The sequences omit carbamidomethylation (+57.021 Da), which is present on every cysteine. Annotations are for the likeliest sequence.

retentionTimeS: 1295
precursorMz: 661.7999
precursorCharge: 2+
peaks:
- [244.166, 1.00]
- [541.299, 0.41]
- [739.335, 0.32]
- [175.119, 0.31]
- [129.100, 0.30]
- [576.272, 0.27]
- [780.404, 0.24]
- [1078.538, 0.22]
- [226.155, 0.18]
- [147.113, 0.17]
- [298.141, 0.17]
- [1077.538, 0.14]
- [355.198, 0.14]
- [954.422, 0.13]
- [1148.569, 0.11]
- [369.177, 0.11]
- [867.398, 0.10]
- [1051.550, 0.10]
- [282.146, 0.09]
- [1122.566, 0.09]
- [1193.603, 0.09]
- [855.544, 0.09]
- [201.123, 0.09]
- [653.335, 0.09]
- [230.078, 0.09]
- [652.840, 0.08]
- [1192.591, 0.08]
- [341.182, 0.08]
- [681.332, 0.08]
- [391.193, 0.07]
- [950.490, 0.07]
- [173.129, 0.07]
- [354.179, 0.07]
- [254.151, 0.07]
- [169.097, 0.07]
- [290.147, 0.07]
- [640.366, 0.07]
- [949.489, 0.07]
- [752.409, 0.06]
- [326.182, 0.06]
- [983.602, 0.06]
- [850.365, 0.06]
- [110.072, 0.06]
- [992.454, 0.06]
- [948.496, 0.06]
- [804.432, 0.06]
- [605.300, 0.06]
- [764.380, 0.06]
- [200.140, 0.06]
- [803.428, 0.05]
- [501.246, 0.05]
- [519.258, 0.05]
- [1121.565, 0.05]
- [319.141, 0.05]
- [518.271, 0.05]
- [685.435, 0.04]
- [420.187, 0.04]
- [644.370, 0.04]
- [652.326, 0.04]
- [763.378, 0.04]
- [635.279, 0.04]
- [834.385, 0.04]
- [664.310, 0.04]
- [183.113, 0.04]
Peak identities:
175.119 → y1+
254.151 → a3+
282.146 → b3+
290.147 → y2+
341.182 → a4+
369.177 → b4+
391.193 → y3+
501.246 → y4-H2O+
519.258 → y4+
576.272 → y5+
739.335 → y6+
850.365 → y7-NH3+
867.398 → y7+
954.422 → y8+
Peptide call: [Gln->pyro-Glu]-QGLSSQYGQTDR, 99%
Modified residues: cyclisation to pyroglutamate on the N-terminus
Calculated mass: 1321.5899 Da
Share of listed intensity explained: 24%
Backbone bonds with an ion: 9 of 11
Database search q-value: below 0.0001
Protein: Repetin (RPTN, A0A3Q1M4I0)
Organism: Bos taurus
Measured neutral mass: 1321.585 Da
Residues whose order the peaks leave open: Q1-L3

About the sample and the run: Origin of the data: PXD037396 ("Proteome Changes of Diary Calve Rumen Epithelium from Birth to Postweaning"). The sample was taken from Bos taurus. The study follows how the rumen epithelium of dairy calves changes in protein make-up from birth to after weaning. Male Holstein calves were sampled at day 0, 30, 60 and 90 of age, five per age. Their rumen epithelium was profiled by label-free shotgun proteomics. Conditions of this sample: strain: Holstein; material: rumen epithelium. The peptides result from digestion with trypsin. Instrument: Q Exactive HF, HCD.